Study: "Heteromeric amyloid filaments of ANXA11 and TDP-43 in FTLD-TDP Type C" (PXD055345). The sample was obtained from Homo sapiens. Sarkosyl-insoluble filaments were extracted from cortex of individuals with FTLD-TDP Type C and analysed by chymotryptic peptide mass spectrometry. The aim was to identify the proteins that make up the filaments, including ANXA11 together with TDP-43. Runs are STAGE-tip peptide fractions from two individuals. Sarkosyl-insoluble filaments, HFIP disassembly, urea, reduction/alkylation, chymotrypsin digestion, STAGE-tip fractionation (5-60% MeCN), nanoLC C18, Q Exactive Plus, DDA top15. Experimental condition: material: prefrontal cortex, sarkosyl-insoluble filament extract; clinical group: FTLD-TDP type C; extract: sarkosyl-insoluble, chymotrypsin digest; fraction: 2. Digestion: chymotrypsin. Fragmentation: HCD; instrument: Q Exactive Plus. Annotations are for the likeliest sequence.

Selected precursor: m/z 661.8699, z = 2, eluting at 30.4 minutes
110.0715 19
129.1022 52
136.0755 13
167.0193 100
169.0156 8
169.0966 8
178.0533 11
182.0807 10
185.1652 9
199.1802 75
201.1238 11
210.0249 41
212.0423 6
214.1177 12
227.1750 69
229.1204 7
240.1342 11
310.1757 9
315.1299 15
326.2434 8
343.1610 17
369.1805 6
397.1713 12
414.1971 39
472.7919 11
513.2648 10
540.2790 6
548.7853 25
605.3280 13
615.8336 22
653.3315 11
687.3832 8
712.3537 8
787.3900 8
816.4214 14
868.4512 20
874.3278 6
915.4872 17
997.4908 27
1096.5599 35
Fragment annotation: imm(Y) (136.0755), y1 (182.0807), a2 (199.1802), b2 (227.1750), y2 (310.1757), b3 (326.2434), y9++ (548.7853), y10++ (605.3280), y7 (868.4512), y8 (997.4908), y9 (1096.5599)
Likeliest peptide: LLVESKTNQKY
How sure: confident, 99%
PTMs: none | Precursor error: +0.8 ppm | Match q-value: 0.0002 | From protein: von Willebrand factor A domain-containing protein 8 (VWA8, A3KMH1) | Residues: 1281-1291 | Taxon: Homo sapiens | Observed mass: 1321.725 Da